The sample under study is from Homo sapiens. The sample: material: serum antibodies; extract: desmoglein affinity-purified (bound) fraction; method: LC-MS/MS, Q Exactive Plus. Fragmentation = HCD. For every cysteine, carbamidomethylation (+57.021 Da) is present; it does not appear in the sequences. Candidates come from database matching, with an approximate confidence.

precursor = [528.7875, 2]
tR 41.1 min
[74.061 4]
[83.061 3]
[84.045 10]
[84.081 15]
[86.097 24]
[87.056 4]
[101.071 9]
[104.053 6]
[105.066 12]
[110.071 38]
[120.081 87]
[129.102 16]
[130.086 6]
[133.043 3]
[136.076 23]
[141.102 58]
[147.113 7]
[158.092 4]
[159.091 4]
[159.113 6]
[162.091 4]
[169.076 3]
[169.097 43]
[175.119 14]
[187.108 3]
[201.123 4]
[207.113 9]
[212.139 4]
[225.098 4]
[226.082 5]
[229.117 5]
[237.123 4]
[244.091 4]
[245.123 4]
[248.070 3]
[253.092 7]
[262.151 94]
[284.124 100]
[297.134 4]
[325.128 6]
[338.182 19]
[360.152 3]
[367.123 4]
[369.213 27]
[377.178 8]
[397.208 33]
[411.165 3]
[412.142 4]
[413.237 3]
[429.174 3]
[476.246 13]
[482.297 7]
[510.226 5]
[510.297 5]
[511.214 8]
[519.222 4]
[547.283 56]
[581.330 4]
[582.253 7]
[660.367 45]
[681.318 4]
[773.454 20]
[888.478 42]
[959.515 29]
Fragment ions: 175.119 (y1), 262.151 (y2), 377.178 (y3), 476.246 (y4), 547.283 (y5), 660.367 (y6), 773.454 (y7), 888.478 (y8), 959.515 (y9), 169.097 (b2), 284.124 (b3), 397.208 (b4), 510.297 (b5), 581.330 (b6), 158.092 (y1-NH3), 245.123 (y2-NH3), 360.152 (y3-NH3), 141.102 (a2), 369.213 (a4), 482.297 (a5), 201.123 (int. DL-CO), 229.117 (int. DL), 413.237 (int. ADLL), 86.097 (Imm-L/I)
Best match: PADLLAVDSR
Confidence: 99%
Could also be: none found
Modifications: none; Formula: C45H77N13O16; Precursor mass error: -0.6 ppm; Explained intensity: 63%; Bond coverage: 9 of 9; Protein: Desmoglein-1 (DSG1, Q02413); Species: Homo sapiens; Precursor neutral mass: 1055.560 Da